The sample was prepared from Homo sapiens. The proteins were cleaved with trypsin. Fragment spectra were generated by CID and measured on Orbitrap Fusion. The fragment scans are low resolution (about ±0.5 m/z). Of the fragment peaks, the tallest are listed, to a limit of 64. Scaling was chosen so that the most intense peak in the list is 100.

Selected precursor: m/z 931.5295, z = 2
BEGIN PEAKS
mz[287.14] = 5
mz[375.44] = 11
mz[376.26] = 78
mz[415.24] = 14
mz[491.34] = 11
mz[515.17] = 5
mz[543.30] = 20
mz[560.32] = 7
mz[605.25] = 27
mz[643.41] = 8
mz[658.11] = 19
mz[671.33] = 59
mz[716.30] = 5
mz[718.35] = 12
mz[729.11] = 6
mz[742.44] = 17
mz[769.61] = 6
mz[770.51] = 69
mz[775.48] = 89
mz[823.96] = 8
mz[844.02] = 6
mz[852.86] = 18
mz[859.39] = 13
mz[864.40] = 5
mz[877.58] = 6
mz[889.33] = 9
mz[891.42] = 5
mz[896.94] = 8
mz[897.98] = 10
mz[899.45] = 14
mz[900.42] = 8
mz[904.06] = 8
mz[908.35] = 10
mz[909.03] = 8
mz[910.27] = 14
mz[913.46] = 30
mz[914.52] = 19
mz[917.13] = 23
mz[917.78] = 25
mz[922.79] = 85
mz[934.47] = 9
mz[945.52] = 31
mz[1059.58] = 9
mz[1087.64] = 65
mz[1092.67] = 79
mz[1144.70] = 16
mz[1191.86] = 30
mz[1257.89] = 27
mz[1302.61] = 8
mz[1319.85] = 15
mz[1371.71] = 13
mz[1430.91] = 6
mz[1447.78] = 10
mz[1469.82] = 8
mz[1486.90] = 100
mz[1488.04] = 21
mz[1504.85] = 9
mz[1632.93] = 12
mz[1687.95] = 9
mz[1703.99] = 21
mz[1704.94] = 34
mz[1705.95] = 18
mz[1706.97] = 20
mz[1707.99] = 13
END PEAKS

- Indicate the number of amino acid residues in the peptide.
  It has 12 residues.

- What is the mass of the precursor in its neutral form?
  1861.044 Da, obtained as 2 × (m/z − 1.00728).

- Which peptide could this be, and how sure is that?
  (tmt)-GQQQVFK(ac)GLNDK(tmt)
Match probability: 99%

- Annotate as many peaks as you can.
  y1: 376.26
y2: 491.34
y3: 605.25
y4: 718.35
y5: 775.48
y6: 945.52
y7: 1092.67
y8: 1191.86
y9: 1319.85
y10: 1447.78
b1: 287.14
b2: 415.24
b3: 543.30
b4: 671.33
b5: 770.51
b6: 917.78
b7: 1087.64
b8: 1144.70
b9: 1257.89
b10: 1371.71
b11: 1486.90
y9-NH3: 1302.61
y10-NH3: 1430.91
b6-H2O: 899.45
b11-NH3: 1469.82
a3: 515.17
a4: 643.41
a5: 742.44
prec-H2O++: 922.79
b6-H2O iso1: 900.42
b11 iso1: 1488.04